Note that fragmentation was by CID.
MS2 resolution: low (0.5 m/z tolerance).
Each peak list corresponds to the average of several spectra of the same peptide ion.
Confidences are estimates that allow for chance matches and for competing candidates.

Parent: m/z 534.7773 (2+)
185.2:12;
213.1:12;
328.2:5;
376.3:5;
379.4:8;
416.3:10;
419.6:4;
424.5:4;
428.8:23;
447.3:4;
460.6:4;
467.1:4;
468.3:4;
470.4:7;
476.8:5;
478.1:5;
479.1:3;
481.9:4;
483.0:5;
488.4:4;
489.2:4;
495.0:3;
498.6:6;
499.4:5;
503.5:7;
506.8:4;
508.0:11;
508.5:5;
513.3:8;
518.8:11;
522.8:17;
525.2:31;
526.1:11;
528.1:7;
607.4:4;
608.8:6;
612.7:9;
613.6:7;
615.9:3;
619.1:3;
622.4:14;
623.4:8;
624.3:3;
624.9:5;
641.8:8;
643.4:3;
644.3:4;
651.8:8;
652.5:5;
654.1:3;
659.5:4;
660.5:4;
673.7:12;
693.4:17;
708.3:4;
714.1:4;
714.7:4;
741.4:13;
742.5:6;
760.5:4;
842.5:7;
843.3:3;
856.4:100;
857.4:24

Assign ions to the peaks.
856.4 y7; 857.4 y7 iso1; 428.8 y7 2+; 693.4 y6; 622.4 y5; 185.2 a2; 213.1 b2; 379.4 y3; 376.3 b3; 447.3 b4

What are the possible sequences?
LVYANEGFR (confidence 99%)

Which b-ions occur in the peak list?
b2, b3 and b4.

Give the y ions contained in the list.
y3, y5, y6 and y7.